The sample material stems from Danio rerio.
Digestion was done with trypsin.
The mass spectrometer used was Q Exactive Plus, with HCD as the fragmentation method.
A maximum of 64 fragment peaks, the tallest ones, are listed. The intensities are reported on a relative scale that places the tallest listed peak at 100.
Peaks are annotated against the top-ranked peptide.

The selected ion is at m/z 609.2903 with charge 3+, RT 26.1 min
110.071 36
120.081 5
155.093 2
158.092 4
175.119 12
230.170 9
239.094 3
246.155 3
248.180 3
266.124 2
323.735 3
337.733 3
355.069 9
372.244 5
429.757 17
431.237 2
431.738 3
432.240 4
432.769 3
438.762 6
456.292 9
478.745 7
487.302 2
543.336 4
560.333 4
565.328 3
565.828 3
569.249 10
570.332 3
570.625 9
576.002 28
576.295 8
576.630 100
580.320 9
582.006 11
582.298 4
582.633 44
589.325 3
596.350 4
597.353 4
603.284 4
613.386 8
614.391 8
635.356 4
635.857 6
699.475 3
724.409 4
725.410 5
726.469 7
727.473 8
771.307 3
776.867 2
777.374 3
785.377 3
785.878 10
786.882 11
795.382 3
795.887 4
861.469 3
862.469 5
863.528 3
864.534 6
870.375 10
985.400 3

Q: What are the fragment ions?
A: 175.119 = y1 +R; 569.249 = y4 +C(cam)FS; 771.307 = y6 +SD; 870.375 = y7 +V; 985.400 = y8 +D; 337.733 = b2(2+) +(tmt)-SK(tmt); 478.745 = b4(2+) +S(ph)D; 158.092 = y1-NH3; 372.244 = b3-H3PO4(2+); 429.757 = b4-H3PO4(2+); 580.320 = b7-H3PO4(2+); 576.630 = precursor-H3PO4(3+); 603.284 = precursor-H2O(3+); 120.081 = immonium F; 230.170 = tag ion

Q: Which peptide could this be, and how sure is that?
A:
1) (tmt)-SK(tmt)S(ph)DVSDC(cam)FSR: 85%
2) (tmt)-S(ph)K(tmt)SDVSDC(cam)FSR: 10%
The fragments leave the site open.

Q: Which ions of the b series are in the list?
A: b2 and b4.

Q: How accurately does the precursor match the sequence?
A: The theoretical value, m/z 609.2900, yields a relative error of +0.4 ppm.

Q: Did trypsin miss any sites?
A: n = 1; after K2.

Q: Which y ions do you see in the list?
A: y1, y4, y6, y7 and y8.